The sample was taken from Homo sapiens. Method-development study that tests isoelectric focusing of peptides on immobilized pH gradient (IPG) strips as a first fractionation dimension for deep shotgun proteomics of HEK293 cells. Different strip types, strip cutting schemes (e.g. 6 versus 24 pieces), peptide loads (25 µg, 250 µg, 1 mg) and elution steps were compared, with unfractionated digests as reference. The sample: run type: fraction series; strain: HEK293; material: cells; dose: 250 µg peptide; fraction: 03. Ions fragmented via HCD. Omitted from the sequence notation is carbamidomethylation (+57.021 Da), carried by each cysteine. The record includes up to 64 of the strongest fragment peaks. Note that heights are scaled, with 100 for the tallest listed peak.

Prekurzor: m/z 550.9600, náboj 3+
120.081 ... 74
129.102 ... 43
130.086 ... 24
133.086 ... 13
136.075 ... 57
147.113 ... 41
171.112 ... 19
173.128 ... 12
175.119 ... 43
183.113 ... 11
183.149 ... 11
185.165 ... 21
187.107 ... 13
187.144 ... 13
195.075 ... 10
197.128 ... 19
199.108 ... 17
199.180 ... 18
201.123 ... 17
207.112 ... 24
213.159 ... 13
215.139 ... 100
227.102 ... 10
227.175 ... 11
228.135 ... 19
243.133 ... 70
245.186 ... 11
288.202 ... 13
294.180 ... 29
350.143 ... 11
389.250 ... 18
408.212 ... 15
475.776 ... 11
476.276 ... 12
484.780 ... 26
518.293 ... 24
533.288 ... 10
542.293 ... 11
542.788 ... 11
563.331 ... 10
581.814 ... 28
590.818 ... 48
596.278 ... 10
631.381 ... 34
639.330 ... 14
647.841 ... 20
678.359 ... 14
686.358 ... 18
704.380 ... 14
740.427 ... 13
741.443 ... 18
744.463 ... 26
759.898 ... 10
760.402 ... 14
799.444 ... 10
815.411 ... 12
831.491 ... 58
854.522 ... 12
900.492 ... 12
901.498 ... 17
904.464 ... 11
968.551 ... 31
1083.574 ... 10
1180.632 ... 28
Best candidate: LEINPDHSIIETLR as its M+1 isotope
Match confidence: fair
Other contenders: LEIN[Deamidated]PDHSIIETLR, speculative
Either deamidation, or the instrument picked a heavier isotope.
Observed mass: 1649.858 Da (M+1 peak)
Marked peaks under the best match: a2 215.139, b2 243.133, y7 831.491, y10++ 590.818, y1 175.119, y5 631.381, y8 968.551, y10 1180.632, y10-H2O++ 581.814, y8++ 484.780, y6 744.463, y4 518.293, y11++ 647.841, int. IN 228.135, int. II-CO 199.180, y3 389.250, int. SI 201.123, y12++ 704.380, y13-H2O++ isotope 760.402, y11-NH3++ 639.330, y2 288.202, int. SI-CO 173.128, y8-H2O++ isotope 476.276, int. II 227.175, int. PDH 350.143, int. SI-H2O 183.113, y8-H2O++ 475.776, y9++ 542.293, y13-H2O++ 759.898, y9-H2O++ 533.288, y9 1083.574